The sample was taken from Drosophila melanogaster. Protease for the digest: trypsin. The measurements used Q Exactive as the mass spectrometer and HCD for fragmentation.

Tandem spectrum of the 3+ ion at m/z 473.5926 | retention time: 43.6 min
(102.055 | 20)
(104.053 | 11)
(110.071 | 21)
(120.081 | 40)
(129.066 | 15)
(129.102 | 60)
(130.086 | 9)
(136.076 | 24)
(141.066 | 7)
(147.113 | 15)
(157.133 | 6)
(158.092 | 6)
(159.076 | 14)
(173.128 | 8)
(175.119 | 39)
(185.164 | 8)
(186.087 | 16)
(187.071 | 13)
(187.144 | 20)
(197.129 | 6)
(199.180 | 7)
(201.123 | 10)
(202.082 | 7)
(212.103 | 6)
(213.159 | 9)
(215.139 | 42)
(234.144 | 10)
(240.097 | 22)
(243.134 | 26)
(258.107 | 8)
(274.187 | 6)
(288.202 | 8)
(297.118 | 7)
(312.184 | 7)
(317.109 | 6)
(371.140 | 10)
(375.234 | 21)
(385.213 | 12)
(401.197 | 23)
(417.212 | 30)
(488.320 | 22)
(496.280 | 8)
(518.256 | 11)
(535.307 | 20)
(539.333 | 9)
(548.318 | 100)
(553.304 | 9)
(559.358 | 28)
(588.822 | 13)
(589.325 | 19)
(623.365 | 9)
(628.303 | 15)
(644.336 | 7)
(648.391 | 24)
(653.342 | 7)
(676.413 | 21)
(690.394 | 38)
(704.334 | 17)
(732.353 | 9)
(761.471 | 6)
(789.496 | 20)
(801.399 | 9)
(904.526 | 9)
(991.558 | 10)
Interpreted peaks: 175.119 [y1]; 288.202 [y2]; 548.318 [y4]; 676.413 [y5]; 789.496 [y6]; 904.526 [y7]; 991.558 [y8]; 496.280 [y8++]; 553.304 [y9++]; 588.822 [y10++]; 653.342 [y11++]; 243.134 [b2]; 158.092 [y1-NH3]; 644.336 [y11-H2O++]; 215.139 [a2]; 317.109 [internal NSD]; 102.055 [imm E]; 136.076 [imm Y]
Putative IDs:
- LEANSDLKPYLR: 99%
Formula: C63H103N17O20
Monoisotopic mass: 1417.7565 Da
Precursor mass error: -0.4 ppm
Matched intensity: 35%
Bonds covered: 10 of 11
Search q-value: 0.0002
Measured neutral mass: 1417.756 Da